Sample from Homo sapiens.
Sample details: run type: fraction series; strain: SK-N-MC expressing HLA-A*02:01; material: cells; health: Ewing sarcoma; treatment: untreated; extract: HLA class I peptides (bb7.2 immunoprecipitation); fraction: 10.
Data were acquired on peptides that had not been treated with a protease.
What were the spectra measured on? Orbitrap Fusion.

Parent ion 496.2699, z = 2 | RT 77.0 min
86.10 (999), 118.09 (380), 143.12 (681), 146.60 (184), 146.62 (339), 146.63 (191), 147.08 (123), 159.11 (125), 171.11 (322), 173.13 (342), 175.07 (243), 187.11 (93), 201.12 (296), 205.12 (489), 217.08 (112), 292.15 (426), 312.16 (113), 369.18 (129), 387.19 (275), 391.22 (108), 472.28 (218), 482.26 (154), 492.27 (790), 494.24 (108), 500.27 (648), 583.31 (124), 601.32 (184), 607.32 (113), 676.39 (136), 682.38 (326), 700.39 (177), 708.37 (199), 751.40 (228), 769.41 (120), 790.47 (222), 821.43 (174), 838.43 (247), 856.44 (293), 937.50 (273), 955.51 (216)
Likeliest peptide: GLTDITVSSV
Posterior probability: 99%
PTMs: none | Molecular formula: C42H74N10O17 | Calculated monoisotopic mass: 990.5233 Da | From protein: Biorientation of chromosomes in cell division protein 1-like 1 (BOD1L1, Q8NFC6) | Protein positions: 402-411 | Observed mass: 990.525 Da | Stretches of unproven order: G1-L2, T3-D4
Ions assigned:
86.10 999 immonium L/I
118.09 380 y1+
143.12 681 a2+
146.60 184 n/a
146.62 339 n/a
146.63 191 n/a
147.08 123 int SS-CO
159.11 125 n/a
171.11 322 b2+
173.13 342 int TV-CO
175.07 243 int SS
187.11 93 y2-H2O+
201.12 296 int TV
205.12 489 y2+
217.08 112 int TD
292.15 426 y3+
312.16 113 n/a
369.18 129 b4-H2O+
387.19 275 b4+
391.22 108 y4+
472.28 218 a5+
482.26 154 b5-H2O+
492.27 790 y5+
494.24 108 n/a
500.27 648 b5+
583.31 124 b6-H2O+
601.32 184 b6+
607.32 113 n/a
676.39 136 n/a
682.38 326 b7-H2O+
700.39 177 b7+
708.37 199 n/a
751.40 228 n/a
769.41 120 b8-H2O+
790.47 222 n/a
821.43 174 y8+
838.43 247 n/a
856.44 293 b9-H2O+
937.50 273 n/a
955.51 216 n/a